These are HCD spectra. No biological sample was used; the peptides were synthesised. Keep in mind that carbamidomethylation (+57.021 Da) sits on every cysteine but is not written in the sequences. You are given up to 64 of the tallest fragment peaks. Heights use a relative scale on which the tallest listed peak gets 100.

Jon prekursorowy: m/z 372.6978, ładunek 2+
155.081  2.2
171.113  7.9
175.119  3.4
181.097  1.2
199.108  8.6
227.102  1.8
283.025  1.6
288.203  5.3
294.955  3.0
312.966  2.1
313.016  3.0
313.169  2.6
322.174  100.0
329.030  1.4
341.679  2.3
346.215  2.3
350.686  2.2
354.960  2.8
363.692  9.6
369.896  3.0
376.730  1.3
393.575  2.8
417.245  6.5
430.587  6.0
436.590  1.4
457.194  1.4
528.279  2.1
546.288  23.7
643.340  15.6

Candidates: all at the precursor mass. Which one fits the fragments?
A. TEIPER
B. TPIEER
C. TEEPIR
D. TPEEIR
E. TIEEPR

(D)
Ion types: b and y; matched: 3 for A, 5 for B, 5 for C, 8 for D and 3 for E.

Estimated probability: 0.99
Peak identities: 175.119 [y1], 288.203 [y2], 417.245 [y3], 546.288 [y4], 643.340 [y5], 322.174 [y5++], 199.108 [b2], 457.194 [b4], 528.279 [y4-H2O], 313.169 [y5-H2O++], 181.097 [b2-H2O], 171.113 [a2], 363.692 [precursor-H2O++], 227.102 [int. PE]